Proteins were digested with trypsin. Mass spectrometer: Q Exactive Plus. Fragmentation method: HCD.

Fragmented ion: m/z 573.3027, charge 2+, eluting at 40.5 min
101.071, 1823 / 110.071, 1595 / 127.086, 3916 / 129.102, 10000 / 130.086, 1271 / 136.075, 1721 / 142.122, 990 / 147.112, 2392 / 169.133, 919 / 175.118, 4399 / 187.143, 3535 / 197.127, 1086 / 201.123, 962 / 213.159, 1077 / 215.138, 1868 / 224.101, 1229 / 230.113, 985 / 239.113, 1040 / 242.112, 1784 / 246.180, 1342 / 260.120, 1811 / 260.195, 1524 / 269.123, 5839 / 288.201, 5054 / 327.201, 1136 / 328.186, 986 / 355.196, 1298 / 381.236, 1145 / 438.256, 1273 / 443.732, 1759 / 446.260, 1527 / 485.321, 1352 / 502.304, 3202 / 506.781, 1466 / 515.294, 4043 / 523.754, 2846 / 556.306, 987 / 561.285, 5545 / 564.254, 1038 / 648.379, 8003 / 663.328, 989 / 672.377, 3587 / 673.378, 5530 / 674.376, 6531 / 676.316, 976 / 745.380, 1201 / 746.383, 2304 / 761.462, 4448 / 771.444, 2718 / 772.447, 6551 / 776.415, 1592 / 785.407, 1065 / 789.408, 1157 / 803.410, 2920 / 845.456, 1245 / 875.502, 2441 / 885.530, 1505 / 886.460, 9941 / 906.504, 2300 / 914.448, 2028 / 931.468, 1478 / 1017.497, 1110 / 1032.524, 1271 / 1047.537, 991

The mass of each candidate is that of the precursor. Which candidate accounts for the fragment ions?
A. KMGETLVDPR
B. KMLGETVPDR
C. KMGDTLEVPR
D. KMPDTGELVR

Answer: D

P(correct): 99%
Peak assignments: 886.460: y8; 674.376: y6; 175.118: y1; 443.732: y8²⁺; 789.408: y7; 1017.497: y9; 556.306: y5-NH3